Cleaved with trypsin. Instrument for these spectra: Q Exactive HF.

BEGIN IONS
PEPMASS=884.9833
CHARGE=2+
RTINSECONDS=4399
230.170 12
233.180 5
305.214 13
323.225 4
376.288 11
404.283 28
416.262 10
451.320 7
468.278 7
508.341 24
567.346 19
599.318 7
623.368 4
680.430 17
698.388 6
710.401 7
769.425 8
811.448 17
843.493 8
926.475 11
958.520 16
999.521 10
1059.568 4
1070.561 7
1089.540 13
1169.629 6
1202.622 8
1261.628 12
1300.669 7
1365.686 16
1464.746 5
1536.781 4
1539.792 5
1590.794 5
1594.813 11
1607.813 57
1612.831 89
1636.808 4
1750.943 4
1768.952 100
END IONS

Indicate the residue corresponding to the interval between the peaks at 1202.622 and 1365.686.
The gap is 163.064, which matches tyrosine (Y), residue mass 163.063.

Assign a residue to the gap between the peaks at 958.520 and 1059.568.
The spacing comes out at 101.048. That corresponds to threonine (T), residue mass 101.048.

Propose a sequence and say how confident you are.
(tmtpro)-VYLYDTSN(deam)GK(tmtpro)
Est. probability: 0.99

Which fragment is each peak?
whole tag (305.214) | a1 (376.288) | b1 (404.283) | y1 (451.320) | y2 (508.341) | b2 (567.346) | y3 (623.368) | b3 (680.430) | y4 (710.401) | y5 (811.448) | b4 (843.493) | y6 (926.475) | b5 (958.520) | b6 (1059.568) | y7 (1089.540) | y8 (1202.622) | b8 (1261.628) | y9 (1365.686) | precursor (1768.952)

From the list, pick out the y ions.
y1, y2, y3, y4, y5, y6, y7, y8 and y9.

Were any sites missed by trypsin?
No.

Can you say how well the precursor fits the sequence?
Expected m/z 884.9843; deviation -1.1 ppm.

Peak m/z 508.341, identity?
The m/z 508.341 peak is y2, meaning the last 2 residues (GK), charge 1+.